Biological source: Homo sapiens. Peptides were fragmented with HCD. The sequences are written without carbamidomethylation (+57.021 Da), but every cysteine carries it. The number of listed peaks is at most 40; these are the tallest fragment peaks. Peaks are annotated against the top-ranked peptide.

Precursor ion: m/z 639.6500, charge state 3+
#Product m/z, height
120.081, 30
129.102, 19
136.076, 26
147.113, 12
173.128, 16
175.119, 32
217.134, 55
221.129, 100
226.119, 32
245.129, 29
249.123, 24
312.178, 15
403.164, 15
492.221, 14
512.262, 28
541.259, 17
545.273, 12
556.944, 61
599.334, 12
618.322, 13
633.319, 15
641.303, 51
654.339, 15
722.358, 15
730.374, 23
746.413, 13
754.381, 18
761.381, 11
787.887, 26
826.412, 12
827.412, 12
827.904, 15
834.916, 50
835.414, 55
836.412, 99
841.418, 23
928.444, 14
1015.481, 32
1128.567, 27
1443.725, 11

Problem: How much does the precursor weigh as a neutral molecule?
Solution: Applying (m/z − 1.00728) × 3 yields 1915.928 Da.

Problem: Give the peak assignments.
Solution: {"y1+ +R": 175.119, "y2+ +H": 312.178, "y4+ +AE": 512.262, "y5+ +E": 641.303, "y6+ +L": 754.381, "y7+ +S": 841.418, "y8+ +S": 928.444, "y9+ +S": 1015.481, "y10+ +L": 1128.567, "y13+ +TDV": 1443.725, "y13++": 722.358, "y15++ +PQ": 834.916, "y15+++": 556.944, "b2+ +TF": 249.123, "a2+": 221.129, "int FP-CO": 217.134, "int PQ": 226.119, "int FP": 245.129, "int PQTDV": 541.259, "imm. F": 120.081, "y15++ 13C": 835.414}

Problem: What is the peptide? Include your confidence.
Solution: TFPQTDVLSSSLEAEHR
Assignment confidence: 0.99